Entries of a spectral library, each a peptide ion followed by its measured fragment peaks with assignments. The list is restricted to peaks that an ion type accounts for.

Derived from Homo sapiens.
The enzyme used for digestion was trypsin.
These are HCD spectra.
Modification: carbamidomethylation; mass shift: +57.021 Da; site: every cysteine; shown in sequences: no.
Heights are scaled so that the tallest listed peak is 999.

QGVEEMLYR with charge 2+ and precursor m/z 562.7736
84.045 266 E-H2O immonium
86.097 519 L/I immonium
101.071 248 a1
102.055 238 E immonium
104.053 64 M immonium
136.075 448 Y immonium
158.092 78 a2
168.076 284 b2-H2O
169.061 88 b2-NH3
175.119 295 y1
186.087 195 b2
201.123 96 int(VE-CO)
229.117 117 int(VE)
241.081 32 int(EE-H2O)
249.159 237 int(LY-CO)
257.159 15 a3
259.092 118 int(EE)
267.144 87 b3-H2O
268.128 184 b3-NH3
277.155 78 int(LY)
283.144 23 y4-NH3^2
285.154 121 b3
321.155 84 y2-NH3
338.180 365 y2
358.159 25 int(VEE)
396.185 76 b4-H2O
397.171 86 b4-NH3
451.264 243 y3
525.231 53 b5-H2O
526.214 92 b5-NH3
553.767 999 p-H2O^2
582.306 333 y4
711.345 380 y5
769.352 21 b7-H2O
822.382 119 y6-H2O
840.391 321 y6
939.463 131 y7
996.484 96 y8
Confidence in the match: high

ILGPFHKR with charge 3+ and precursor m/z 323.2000
110.072 155 H immonium
112.087 11 R-NH3 immonium
120.081 157 F immonium
127.086 181 int(GP-CO)
143.117 39 int(LG-CO)
155.081 113 int(GP)
158.092 24 y1-NH3
171.113 61 int(LG)
175.119 429 y1
199.180 292 a2
220.640 31 y3^2
227.175 30 b2
266.160 38 int(HK)
285.134 23 int(FH)
294.173 82 y4^2
303.213 157 y2
342.700 555 y5^2
362.702 23 y6-NH3^2
371.211 999 y6^2
419.242 21 y7-NH3^2
423.249 22 y3-NH3
427.753 272 y7^2
440.273 406 y3
587.342 439 y4
684.393 139 y5
741.411 107 y6
Confidence in the match: high